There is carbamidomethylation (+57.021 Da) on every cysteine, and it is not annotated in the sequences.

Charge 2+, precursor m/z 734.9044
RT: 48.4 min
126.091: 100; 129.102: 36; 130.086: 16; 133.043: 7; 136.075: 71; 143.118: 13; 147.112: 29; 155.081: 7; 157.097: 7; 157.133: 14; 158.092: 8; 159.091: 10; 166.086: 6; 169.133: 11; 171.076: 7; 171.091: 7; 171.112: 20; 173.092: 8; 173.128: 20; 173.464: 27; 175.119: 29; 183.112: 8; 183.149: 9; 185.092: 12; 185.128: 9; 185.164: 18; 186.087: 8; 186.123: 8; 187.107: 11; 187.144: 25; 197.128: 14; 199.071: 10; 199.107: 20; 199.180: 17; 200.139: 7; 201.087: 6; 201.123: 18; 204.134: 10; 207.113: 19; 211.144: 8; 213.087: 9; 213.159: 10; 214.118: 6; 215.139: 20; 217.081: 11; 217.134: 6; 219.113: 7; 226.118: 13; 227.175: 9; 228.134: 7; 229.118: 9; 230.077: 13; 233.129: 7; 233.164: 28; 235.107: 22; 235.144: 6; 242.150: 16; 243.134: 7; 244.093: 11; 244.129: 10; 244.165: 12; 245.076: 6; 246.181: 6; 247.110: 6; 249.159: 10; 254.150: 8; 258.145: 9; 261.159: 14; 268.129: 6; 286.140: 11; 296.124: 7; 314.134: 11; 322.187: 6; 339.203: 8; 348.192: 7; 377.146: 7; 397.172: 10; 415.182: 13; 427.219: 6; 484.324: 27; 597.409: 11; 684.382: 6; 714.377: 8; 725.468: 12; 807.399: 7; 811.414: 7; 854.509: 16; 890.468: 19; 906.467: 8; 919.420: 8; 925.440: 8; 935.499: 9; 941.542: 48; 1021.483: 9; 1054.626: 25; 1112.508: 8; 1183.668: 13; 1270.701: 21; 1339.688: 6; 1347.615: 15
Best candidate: TPSELSEQLPVIR
Confidence: 0.99
Calculated monoisotopic mass: 1467.7933 Da; Intensity explained: 25%; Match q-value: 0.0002; Measured neutral mass: 1467.794 Da
Matched peaks: 175.12 [y1]; 484.32 [y4]; 597.41 [y5]; 725.47 [y6]; 854.51 [y7]; 941.54 [y8]; 1054.63 [y9]; 1183.67 [y10]; 1270.70 [y11]; 684.38 [y12++]; 199.11 [b2]; 286.14 [b3]; 415.18 [b4]; 158.09 [y1-NH3]; 268.13 [b3-H2O]; 397.17 [b4-H2O]; 171.11 [a2]; 258.15 [a3]; 296.12 [int PSE-H2O]; 314.13 [int PSE]; 339.20 [int QLP]; 427.22 [int PSEL]

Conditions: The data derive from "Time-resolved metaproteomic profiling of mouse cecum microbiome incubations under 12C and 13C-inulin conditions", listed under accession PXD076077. Protein digestion was performed with trypsin. Instrument: Orbitrap Fusion, HCD.